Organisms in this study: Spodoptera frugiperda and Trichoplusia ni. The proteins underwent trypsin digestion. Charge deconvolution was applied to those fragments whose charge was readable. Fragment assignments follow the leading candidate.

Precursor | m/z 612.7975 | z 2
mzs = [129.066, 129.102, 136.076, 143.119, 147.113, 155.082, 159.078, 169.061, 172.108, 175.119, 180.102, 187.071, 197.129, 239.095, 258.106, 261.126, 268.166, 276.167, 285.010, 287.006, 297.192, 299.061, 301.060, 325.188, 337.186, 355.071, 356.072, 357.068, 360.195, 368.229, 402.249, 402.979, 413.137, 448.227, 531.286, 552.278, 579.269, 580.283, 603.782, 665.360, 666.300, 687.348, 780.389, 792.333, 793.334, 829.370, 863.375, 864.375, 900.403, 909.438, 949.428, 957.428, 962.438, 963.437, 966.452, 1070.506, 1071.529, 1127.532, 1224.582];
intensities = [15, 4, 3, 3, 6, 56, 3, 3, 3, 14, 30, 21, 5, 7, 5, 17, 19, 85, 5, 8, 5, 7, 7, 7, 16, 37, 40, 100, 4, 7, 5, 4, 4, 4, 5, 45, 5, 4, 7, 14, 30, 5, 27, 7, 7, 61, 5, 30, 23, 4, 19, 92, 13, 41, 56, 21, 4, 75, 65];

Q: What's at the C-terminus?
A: R = arginine.

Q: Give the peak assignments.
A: y1 +R at 175.119 | y2 +T at 276.167 | y5 +STD at 579.269 | y6 +S at 666.300 | y7 +Y at 829.370 | y8 +A at 900.403 | y9 +G at 957.428 | y10 +L at 1070.506 | y11 +G at 1127.532 | b2 +PG at 155.082 | b3 +L at 268.166 | b4 +G at 325.188 | b10 at 949.428 | a4 at 297.192 | precursor at 1224.582 | int GA at 129.066 | Imm-Y at 136.076

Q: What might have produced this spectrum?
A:
1. PGLGAYSSTDTR (confidence 99%)

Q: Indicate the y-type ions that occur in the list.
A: y1, y2, y5, y6, y7, y8, y9, y10 and y11.

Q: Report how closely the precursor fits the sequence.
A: Error +1.8 ppm vs. calculated m/z 612.7964.

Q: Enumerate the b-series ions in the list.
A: b2, b3, b4 and b10.

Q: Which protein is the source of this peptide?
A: LOW QUALITY PROTEIN: laminin subunit alpha (LOC113499980, A0A7E5W722, Trichoplusia ni), residues 3520 to 3531.